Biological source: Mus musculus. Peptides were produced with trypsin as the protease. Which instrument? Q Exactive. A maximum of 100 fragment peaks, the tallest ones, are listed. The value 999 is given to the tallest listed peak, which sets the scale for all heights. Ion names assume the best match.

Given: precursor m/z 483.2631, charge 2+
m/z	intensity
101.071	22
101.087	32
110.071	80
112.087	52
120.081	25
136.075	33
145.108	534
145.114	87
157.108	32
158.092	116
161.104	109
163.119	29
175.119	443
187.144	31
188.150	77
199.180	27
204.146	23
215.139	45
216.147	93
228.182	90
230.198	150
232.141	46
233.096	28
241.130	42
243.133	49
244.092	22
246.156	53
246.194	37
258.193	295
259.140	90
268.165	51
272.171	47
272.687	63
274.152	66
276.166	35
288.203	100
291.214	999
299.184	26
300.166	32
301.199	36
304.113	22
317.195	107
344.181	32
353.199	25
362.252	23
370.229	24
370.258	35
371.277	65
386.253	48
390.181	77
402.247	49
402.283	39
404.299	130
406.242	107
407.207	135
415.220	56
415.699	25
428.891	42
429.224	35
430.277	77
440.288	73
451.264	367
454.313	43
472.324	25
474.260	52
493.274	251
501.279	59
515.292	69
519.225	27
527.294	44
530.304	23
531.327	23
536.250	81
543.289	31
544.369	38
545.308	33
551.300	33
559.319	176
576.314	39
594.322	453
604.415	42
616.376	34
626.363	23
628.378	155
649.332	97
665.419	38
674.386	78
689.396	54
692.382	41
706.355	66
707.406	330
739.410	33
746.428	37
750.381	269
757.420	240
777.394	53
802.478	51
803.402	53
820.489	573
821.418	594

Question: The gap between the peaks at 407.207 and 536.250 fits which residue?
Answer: The spacing comes out at 129.043. That corresponds to glutamate (E), residue mass 129.043.

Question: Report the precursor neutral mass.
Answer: In daltons, 964.512, from (m/z − 1.00728) × 2.

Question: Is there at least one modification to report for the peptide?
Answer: Yes, as follows: an iTRAQ 4-plex tag on the N-terminus.

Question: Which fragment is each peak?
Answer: [(175.12, "y(1)"), (276.17, "y(2)"), (407.21, "y(3)"), (536.25, "y(4)"), (649.33, "y(5)"), (750.38, "y(6)"), (216.15, "b(1)"), (317.20, "b(2)"), (430.28, "b(3)"), (559.32, "b(4)"), (157.11, "y(1)-18"), (158.09, "y(1)-17"), (259.14, "y(2)-17"), (390.18, "y(3)-17"), (519.23, "y(4)-17"), (299.18, "b(2)-18"), (188.15, "a(1)"), (402.28, "a(3)"), (531.33, "a(4)"), (474.26, "parent-18^2+"), (112.09, "imm(R-17)"), (145.11, "tag ion")]

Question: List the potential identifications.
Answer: [iTRAQ4plex]-ATIEMTR 99%